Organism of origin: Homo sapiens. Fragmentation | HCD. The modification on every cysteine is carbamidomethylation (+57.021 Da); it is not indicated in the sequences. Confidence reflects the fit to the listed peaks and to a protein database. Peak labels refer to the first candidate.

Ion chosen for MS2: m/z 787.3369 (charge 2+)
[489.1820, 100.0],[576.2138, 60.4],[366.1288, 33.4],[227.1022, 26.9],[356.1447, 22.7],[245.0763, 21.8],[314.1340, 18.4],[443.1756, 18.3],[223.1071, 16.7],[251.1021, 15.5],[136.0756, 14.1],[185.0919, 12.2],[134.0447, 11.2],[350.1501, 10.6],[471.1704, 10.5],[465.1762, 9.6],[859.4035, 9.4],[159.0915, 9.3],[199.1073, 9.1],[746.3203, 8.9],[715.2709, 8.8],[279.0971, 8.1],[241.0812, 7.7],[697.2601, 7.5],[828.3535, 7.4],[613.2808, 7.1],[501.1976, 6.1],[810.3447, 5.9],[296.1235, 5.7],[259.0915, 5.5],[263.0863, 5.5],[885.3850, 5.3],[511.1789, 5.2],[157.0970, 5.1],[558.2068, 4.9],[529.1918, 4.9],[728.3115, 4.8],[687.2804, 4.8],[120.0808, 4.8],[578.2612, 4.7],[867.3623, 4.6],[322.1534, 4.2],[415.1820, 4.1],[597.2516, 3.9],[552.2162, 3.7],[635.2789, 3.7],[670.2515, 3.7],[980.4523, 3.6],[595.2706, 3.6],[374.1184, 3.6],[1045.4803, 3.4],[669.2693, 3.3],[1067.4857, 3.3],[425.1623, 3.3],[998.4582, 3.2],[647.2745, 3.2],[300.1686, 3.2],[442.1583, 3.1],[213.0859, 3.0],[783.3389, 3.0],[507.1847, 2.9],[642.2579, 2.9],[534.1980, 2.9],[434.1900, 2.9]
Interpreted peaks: 134.0447 y1 +D; 263.0863 y2 +E; 489.1820 y4 +PE; 576.2138 y5 +S; 746.3203 y7 +GL; 859.4035 y8 +L; 1045.4803 y9 +W; 251.1021 b2 +SY; 366.1288 b3 +D; 529.1918 b4 +Y; 715.2709 b5 +W; 828.3535 b6 +L; 998.4582 b8 +GL; 245.0763 y2-18; 374.1184 y3-18; 471.1704 y4-18; 558.2068 y5-18; 728.3115 y7-18; 511.1789 b4-18; 697.2601 b5-18; 810.3447 b6-18; 867.3623 b7-18; 980.4523 b8-18; 1067.4857 b9-18; 223.1071 a2; 501.1976 a4; 687.2804 a5; 157.0970 internal-SP-28; 185.0919 internal-SP; 199.1073 internal-PE-28; 227.1022 internal-PE; 241.0812 internal-EE-18; 259.0915 internal-EE; 279.0971 internal-YD; 296.1235 internal-SPE-18; 300.1686 internal-WL; 314.1340 internal-SPE; 322.1534 internal-YW-28; 350.1501 internal-YW; 356.1447 internal-PEE; 442.1583 internal-YDY; 443.1756 internal-SPEE; 465.1762 internal-DYW; 578.2612 internal-DYWL; 136.0756 Y immonium; 159.0915 W immonium
Putative IDs:
* SYDYWLGLSPEED, 0.99
Chemical formula: C72H96N14O26
Precursor error: -1.8 ppm
Matched intensity: 90%
Backbone bonds with an ion: 9 of 12
From protein: C-type lectin domain family 12 member A (CLEC12A, Q5QGZ9)